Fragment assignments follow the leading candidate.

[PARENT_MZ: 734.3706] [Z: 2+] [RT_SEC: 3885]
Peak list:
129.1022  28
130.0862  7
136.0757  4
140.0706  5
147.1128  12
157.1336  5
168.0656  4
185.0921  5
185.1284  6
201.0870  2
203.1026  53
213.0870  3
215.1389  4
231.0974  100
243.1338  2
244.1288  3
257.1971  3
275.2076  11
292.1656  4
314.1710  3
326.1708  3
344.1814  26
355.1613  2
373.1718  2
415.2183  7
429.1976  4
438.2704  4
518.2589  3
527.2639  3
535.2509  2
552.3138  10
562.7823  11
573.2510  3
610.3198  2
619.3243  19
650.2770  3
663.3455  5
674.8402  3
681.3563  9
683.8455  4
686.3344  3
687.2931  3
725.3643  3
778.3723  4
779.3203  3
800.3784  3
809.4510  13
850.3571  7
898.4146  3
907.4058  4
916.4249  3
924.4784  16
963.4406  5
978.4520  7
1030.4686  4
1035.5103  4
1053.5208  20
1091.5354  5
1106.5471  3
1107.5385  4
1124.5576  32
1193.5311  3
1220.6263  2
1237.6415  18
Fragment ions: 147.1128 y1 +K, 275.2076 y2 +K, 438.2704 y3 +Y, 552.3138 y4 +N, 681.3563 y5 +E, 809.4510 y6 +K, 924.4784 y7 +D, 1053.5208 y8 +E, 527.2639 y8++, 1124.5576 y9 +A, 562.7823 y9++, 1237.6415 y10 +L, 619.3243 y10++, 683.8455 y11++ +E, 231.0974 b2 +TE, 344.1814 b3 +L, 415.2183 b4 +A, 916.4249 b8, 1030.4686 b9 +N, 1193.5311 b10 +Y, 129.1022 y1-H2O, 130.0862 y1-NH3, 257.1971 y2-H2O, 663.3455 y5-H2O, 1035.5103 y8-H2O, 518.2589 y8-H2O++, 1106.5471 y9-H2O, 1107.5385 y9-NH3, 610.3198 y10-H2O++, 674.8402 y11-H2O++, 213.0870 b2-H2O, 326.1708 b3-H2O, 898.4146 b8-H2O, 203.1026 a2, 725.3643 parent-H2O++, 157.1336 int(LA-CO), 185.1284 int(LA), 201.0870 int(AE), 215.1389 int(EL-CO), 243.1338 int(EL), 244.1288 int(DK), 292.1656 int(YK), 314.1710 int(ELA), 355.1613 int(EDK-H2O), 373.1718 int(EDK), 429.1976 int(LAED), 535.2509 int(KENY), 136.0757 immonium Y
Best match: TELAEDKENYKK (0.99)
Mods: none
Calculated monoisotopic mass: 1466.7253 Da
Explained intensity: 88%
Bond coverage: 11 of 11
Protein's organism: Homo sapiens
Precursor neutral mass: 1466.727 Da
Order taken from the database: none

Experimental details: Organism: Homo sapiens. The sample: clinical group: histologically normal; time: fetal; material: testis; extract: basic reversed-phase peptide fractionation; method: basic reversed-phase fractionation, LTQ Orbitrap Elite; fraction: 06. Fragmentation mode: HCD.